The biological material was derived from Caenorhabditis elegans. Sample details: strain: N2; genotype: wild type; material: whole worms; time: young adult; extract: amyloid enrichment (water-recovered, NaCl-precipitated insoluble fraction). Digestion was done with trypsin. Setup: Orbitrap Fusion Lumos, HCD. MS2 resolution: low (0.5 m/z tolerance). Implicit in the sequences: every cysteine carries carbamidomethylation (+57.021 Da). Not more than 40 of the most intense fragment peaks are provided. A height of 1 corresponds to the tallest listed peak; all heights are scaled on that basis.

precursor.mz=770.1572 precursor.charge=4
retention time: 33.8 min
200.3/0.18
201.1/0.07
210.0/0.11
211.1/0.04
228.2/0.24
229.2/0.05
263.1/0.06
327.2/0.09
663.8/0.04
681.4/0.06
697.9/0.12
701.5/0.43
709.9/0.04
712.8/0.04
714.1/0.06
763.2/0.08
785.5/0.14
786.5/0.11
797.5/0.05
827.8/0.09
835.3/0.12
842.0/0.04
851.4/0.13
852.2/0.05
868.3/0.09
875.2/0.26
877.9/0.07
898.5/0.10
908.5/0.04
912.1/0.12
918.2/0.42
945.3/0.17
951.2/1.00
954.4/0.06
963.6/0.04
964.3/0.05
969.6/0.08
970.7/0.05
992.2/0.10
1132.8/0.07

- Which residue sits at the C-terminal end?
  Residue: lysine (K).

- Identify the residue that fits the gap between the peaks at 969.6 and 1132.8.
  The separation is 163.2, consistent with tyrosine (Y) at residue mass 163.1.

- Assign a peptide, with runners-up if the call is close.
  {"NIVEAAAVRDIGDASAYTQYALPKLYHK": 0.99}

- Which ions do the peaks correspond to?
  y6 (785.5), y7 (898.5), y8 (969.6), y9 (1132.8), y11^2 (681.4), y12^2 (763.2), y14^2 (842.0), y17^2 (963.6), y22^3 (827.8), y23^3 (851.4), y24^3 (875.2), y25^3 (918.2), y26^3 (951.2), b2 (228.2), b3 (327.2), y17-H2O^2 (954.4), y25-H2O^3 or y25-NH3^3 (912.1), y8 iso1 (970.7)